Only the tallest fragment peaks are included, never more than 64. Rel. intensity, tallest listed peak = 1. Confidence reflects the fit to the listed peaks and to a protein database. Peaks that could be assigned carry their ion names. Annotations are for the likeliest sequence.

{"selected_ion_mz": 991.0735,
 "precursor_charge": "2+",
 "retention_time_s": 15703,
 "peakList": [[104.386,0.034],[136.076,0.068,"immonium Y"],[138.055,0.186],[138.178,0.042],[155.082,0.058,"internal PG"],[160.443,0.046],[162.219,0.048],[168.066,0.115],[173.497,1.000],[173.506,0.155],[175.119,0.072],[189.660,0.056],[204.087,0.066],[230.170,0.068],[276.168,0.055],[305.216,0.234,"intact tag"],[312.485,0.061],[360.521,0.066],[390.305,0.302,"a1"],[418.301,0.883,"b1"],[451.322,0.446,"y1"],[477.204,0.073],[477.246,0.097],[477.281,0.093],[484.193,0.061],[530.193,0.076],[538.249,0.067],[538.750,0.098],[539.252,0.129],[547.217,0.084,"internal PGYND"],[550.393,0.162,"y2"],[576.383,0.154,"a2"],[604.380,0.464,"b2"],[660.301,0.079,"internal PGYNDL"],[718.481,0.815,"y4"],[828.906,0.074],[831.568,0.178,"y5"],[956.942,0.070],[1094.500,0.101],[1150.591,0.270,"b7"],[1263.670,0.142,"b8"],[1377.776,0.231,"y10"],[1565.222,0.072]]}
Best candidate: (tmtpro)-IWPGYNDLPAVK(tmtpro)
Posterior probability: 0.99
Runners-up: none in contention
Calculated mass: 1980.1330 Da | Mass error: -0.3 ppm | Cleavages seen: 6 of 11 | Organism: Mus musculus | Stretches of unproven order: P3-D7, P9-A10

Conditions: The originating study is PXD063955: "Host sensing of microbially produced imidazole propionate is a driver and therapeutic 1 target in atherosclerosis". This sample is of Mus musculus origin. Proteins were subjected to digestion with trypsin. Recorded with HCD fragmentation (instrument: Orbitrap Fusion).